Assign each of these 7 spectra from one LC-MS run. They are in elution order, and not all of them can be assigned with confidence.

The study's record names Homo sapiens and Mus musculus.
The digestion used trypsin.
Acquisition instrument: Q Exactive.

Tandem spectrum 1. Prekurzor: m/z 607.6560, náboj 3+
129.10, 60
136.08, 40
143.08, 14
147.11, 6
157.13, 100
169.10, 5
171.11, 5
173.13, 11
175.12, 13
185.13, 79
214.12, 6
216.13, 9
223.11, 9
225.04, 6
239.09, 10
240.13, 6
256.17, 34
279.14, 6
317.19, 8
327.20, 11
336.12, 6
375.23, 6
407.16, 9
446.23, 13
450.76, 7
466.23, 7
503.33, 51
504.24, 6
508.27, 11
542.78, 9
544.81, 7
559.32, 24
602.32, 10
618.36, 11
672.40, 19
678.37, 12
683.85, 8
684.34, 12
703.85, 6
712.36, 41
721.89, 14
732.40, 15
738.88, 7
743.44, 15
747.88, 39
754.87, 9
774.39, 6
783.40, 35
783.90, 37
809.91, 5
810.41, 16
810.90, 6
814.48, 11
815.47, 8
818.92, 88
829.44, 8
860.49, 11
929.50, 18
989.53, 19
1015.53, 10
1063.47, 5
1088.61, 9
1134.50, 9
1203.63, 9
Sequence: ALAAAGYDVEKNN[+0.9840]SRIK
Probability: 0.98
Formula: C78H129N23O27
Calculated mass: 1819.9428 Da
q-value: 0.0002
Assignments:
- y1-H2O, 129.10
- imm. Y, 136.08
- internal AA, 143.08
- y1, 147.11
- a2, 157.13
- b2, 185.13
- internal AAA, 214.12
- b3, 256.17
- b4, 327.20
- internal GYD, 336.12
- internal AGYD, 407.16
- y4, 503.33
- y9++, 544.81
- y10++, 602.32
- y5, 618.36
- y11++, 683.85
- y12-NH3++, 703.85
- y12++, 712.36
- y6, 732.40
- y13-H2O++, 738.88
- y13++, 747.88
- y14-H2O++, 774.39
- y14++, 783.40
- y14++ isotope, 783.90
- y15-H2O++, 809.91
- y15-NH3++, 810.41
- y15++, 818.92
- y7, 860.49
- y8, 989.53
- y9, 1088.61
- y10, 1203.63

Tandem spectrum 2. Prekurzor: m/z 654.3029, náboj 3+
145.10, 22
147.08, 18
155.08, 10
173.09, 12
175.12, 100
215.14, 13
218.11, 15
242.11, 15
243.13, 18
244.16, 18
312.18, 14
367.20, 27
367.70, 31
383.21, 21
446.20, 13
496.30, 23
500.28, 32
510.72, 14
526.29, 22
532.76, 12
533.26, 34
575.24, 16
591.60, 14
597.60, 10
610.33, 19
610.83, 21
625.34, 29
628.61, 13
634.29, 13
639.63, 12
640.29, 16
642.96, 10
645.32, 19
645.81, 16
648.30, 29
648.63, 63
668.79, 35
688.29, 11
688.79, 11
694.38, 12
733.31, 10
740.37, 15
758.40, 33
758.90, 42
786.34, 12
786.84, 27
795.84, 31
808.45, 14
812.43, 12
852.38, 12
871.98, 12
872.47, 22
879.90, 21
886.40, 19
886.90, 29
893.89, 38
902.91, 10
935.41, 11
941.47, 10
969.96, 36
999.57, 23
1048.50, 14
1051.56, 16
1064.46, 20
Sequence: ATSLGRPEEEEDELAHR + a sodium ion in place of a proton (+21.982 Da) (site open)
Probability: 0.90
Assignments:
- a2, 145.10
- b2-H2O, 155.08
- b2, 173.09
- y1, 175.12
- internal EL-CO, 215.14
- b3-H2O, 242.11
- internal EL, 243.13
- y2, 312.18
- y3, 383.21
- y4, 496.30
- y8++, 510.72
- y9++, 575.24
- y5, 625.34
- parent-H2O+++, 648.30
- parent-NH3+++, 648.63
- b12++, 668.79
- y11++, 688.29
- y11++ isotope, 688.79
- b13++, 733.31
- y6, 740.37
- y13-NH3++, 786.34
- b8, 812.43
- y7-NH3, 852.38
- y15-NH3++, 886.40
- y15-NH3++ isotope, 886.90
- b16++, 893.89
- b9, 941.47

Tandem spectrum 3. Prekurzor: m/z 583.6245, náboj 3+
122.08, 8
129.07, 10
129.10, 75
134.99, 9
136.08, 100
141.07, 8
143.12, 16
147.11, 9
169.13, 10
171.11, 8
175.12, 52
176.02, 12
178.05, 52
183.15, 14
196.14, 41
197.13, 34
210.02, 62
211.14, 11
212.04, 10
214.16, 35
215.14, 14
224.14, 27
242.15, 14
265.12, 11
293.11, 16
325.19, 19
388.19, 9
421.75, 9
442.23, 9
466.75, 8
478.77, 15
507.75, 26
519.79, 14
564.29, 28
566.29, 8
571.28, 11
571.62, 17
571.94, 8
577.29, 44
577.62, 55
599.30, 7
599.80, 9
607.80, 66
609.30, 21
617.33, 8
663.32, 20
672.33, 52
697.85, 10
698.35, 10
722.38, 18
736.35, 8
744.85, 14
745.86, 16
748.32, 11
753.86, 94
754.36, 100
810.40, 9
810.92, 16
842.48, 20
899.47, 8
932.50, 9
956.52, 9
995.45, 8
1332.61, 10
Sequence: QLYESLMAAHASRDR selected as M+1
Probability: 0.99
Formula: C73H118N24O24S
Calculated mass: 1746.8472 Da
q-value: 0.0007
Assignments:
- imm. Y, 136.08
- y1, 175.12
- a2, 214.16
- b2-H2O, 224.14
- b2, 242.15
- internal YE-CO, 265.12
- internal YE, 293.11
- b3-NH3, 388.19
- y8++, 442.23
- y9++, 507.75
- y10++, 564.29
- parent-H2O+++, 577.29
- parent-NH3+++, 577.62
- y11++, 607.80
- y12-H2O++, 663.32
- y12++, 672.33
- y13-H2O++, 744.85
- y13++, 753.86
- y13++ isotope, 754.36
- y14++, 810.40

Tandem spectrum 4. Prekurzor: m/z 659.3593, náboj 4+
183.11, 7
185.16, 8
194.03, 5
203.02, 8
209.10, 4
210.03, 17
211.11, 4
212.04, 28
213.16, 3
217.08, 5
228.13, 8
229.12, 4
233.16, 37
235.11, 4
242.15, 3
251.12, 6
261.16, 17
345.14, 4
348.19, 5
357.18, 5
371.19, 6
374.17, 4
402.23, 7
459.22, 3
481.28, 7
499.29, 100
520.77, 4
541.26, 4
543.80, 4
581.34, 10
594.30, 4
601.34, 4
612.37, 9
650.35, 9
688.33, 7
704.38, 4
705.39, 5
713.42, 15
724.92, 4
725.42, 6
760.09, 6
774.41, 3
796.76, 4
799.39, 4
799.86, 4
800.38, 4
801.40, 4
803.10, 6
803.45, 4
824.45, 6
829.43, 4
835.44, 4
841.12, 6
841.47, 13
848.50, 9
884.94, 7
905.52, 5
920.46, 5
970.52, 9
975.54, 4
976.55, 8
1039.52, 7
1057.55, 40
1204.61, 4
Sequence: LNEIDKESQKPFEVKGPLPVHTK selected as M+1
Probability: 0.40
Close rivals: LNEIDKESQ[+0.9840]KPFEVKGPLPVHTK 0.15
Assignments for the leading candidate:
- b2-NH3, 211.11
- b2, 228.13
- b6-H2O++, 348.19
- b3, 357.18
- y11+++, 402.23
- y5, 581.34
- y13++, 724.92
- y13++ isotope, 725.42
- b14++, 829.43
- y8, 848.50
- b17++, 970.52
- b9-H2O, 1039.52

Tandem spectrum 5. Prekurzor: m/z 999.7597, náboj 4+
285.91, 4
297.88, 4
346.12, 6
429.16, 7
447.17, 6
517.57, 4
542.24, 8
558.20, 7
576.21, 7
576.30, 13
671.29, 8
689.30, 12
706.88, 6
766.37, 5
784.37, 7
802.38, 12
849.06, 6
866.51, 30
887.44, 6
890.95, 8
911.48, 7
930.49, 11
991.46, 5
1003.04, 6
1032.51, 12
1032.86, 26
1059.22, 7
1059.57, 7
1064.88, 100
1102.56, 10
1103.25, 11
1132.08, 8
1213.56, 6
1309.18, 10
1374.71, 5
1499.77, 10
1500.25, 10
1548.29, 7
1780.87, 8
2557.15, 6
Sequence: ETSEELLPPPVQTQIKGHASAPYFGKEEPSVAPSSTGK selected as M+2
Probability: 0.60
Assignments:
- internal SEE, 346.12
- b4-H2O, 429.16
- b4, 447.17
- b5-H2O, 558.20
- b5, 576.21
- y6, 576.30
- b6-H2O, 671.29
- b6, 689.30
- b7-H2O, 784.37
- b7, 802.38
- y17++, 890.95
- y10, 930.49
- y30+++, 1032.51
- y31+++, 1064.88
- y32+++, 1102.56
- y29++, 1499.77
- y30++, 1548.29
- y17, 1780.87

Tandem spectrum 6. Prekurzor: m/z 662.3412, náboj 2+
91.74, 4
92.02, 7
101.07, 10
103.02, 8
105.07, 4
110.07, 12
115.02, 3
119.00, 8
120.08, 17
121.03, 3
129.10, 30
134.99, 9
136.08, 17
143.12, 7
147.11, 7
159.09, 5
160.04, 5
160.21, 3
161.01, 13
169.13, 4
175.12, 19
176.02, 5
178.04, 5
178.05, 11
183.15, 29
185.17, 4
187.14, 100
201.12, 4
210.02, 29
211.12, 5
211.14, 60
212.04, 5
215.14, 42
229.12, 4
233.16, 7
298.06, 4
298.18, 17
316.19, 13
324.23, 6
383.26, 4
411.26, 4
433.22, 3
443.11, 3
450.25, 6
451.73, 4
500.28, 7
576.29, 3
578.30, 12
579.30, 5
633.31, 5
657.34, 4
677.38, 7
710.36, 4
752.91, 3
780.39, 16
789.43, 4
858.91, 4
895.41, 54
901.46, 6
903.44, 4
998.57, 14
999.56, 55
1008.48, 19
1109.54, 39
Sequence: TLTIDCVQFQR
Probability: 0.99
Formula: C57H94N16O18S
Calculated mass: 1322.6653 Da
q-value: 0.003
Assignments:
- imm. Q, 101.07
- imm. F, 120.08
- y1, 175.12
- a2, 187.14
- internal ID-CO, 201.12
- b2, 215.14
- internal ID, 229.12
- b3-H2O, 298.18
- b3, 316.19
- b4-H2O, 411.26
- y3-NH3, 433.22
- y3, 450.25
- y4, 578.30
- y5, 677.38
- y6, 780.39
- y7, 895.41
- y8, 1008.48
- y9, 1109.54

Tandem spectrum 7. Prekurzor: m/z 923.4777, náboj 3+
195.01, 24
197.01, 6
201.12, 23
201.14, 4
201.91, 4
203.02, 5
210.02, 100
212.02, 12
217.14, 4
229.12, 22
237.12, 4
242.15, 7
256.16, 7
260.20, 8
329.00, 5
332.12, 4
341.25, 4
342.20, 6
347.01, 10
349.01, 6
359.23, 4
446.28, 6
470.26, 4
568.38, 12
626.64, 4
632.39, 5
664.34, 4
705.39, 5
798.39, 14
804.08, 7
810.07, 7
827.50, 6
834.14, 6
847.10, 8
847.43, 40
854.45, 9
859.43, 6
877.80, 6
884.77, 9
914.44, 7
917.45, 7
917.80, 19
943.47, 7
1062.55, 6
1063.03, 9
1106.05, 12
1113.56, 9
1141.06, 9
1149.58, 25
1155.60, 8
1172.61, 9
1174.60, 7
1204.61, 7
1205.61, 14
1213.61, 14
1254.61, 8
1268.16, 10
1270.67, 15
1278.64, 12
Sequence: DLLQSSYNKQRFDQPLEASTWLK selected as M+1
Probability: 0.90
Formula: C124H191N33O39
Calculated mass: 2766.3977 Da
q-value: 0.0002
Assignments:
- a2, 201.12
- b2, 229.12
- y2, 260.20
- b3, 342.20
- y3, 446.28
- b4, 470.26
- y6, 705.39
- b13++, 798.39
- y21+++, 847.10
- y21+++ isotope, 847.43
- parent-NH3+++, 917.45
- y17++, 1062.55
- y18++, 1106.05
- y19-NH3++, 1141.06
- y19++, 1149.58
- y10-NH3, 1155.60
- y10, 1172.61
- y20-H2O++, 1204.61
- y20++, 1213.61
- b21++, 1254.61